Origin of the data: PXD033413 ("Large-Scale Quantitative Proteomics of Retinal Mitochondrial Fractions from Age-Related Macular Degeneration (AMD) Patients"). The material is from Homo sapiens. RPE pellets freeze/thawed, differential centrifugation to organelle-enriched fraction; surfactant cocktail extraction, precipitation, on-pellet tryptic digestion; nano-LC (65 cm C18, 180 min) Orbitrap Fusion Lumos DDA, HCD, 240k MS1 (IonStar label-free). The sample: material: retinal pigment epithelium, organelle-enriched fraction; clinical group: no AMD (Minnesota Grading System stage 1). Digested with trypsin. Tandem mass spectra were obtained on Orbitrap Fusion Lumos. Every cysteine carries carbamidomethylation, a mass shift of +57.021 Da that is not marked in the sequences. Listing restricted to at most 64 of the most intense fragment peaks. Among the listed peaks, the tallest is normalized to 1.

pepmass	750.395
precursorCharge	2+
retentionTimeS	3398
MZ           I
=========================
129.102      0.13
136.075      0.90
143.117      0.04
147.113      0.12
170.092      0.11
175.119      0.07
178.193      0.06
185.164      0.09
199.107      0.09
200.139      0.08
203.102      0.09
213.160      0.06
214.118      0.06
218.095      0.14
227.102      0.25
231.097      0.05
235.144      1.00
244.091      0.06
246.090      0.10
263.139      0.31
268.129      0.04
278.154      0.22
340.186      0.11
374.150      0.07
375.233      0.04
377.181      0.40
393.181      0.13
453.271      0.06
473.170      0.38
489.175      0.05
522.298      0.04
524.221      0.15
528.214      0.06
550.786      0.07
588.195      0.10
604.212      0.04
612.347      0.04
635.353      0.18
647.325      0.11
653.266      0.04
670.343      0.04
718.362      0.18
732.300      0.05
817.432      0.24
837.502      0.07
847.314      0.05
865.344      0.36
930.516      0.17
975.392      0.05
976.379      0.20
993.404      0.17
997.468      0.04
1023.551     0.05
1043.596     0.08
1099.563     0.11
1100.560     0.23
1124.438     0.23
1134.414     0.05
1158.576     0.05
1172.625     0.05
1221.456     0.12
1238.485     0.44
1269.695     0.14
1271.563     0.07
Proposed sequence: TEPELLVAHAYTR (very strong)
Modifications: none
Annotated peaks: imm Y (136.075); y1 (175.119); a2 (203.102); b2 (231.097); PEL internal (340.186); PELL internal (453.271); y9^2 (522.298); y11^2 (635.353); y5 (647.325); y6 (718.362); y7 (817.432); y8 (930.516); y9 (1043.596); y10 (1172.625); y11 (1269.695)
Likely co-fragmented peptide: YVNMQDPEMDMK (2+, m/z 750.81): y1 (147.113); b2 (263.139); y2 (278.154); b3 (377.181); y3 (393.181); y4 (524.221); y5 (653.266); y7 (865.344); y8 (993.404); y9 (1124.438); y10 (1238.485)